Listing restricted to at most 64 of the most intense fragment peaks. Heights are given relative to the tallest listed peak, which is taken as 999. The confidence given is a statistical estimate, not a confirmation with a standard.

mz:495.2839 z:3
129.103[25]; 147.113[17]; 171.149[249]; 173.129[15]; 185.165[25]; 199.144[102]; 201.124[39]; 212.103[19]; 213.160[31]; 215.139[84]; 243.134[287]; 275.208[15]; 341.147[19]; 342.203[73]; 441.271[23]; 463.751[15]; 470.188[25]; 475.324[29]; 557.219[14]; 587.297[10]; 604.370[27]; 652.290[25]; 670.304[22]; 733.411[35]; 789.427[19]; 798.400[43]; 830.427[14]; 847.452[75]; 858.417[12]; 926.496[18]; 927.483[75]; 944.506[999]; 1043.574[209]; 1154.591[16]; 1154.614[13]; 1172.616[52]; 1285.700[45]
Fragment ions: 129.103 = y1-H2O; 147.113 = y1; 171.149 = a2; 173.129 = internal-SL-CO; 185.165 = internal-VL-CO; 199.144 = b2; 201.124 = internal-SL; 212.103 = internal-PN; 213.160 = internal-VL; 215.139 = internal-LE-CO; 243.134 = internal-LE; 275.208 = y2; 341.147 = internal-PNE; 342.203 = internal-VLE; 441.271 = b4; 463.751 = y8-H2O²⁺; 470.188 = internal-PNEE; 475.324 = y4; 557.219 = internal-PNEES; 604.370 = y5; 670.304 = internal-PNEESL; 733.411 = y6; 830.427 = y7-NH3; 847.452 = y7; 926.496 = y8-H2O; 927.483 = y8-NH3; 944.506 = y8; 1043.574 = y9; 1154.614 = y10-H2O; 1172.616 = y10; 1285.700 = y11
Best hit: VVLEVPNEESLKK (99%)
Elemental formula: C66H114N16O22
Theoretical neutral mass: 1482.8294 Da
Precursor mass error: +0.3 ppm
Intensity explained: 96%
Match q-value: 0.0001
Residues whose order the peaks leave open: S10-L11

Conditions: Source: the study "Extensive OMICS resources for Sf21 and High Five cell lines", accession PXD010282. Species listed for the study: Spodoptera frugiperda and Trichoplusia ni. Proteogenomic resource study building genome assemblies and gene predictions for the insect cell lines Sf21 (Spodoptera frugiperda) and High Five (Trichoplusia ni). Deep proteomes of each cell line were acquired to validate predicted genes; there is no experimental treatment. Sample conditions: strain: High Five; material: cells; extract: tryptic peptides, high pH reversed-phase prefractionated; method: MaxQuant Andromeda peak list, HCD FTMS. The sample was digested using trypsin. The software merged each recognised isotope cluster into one peak at charge 1.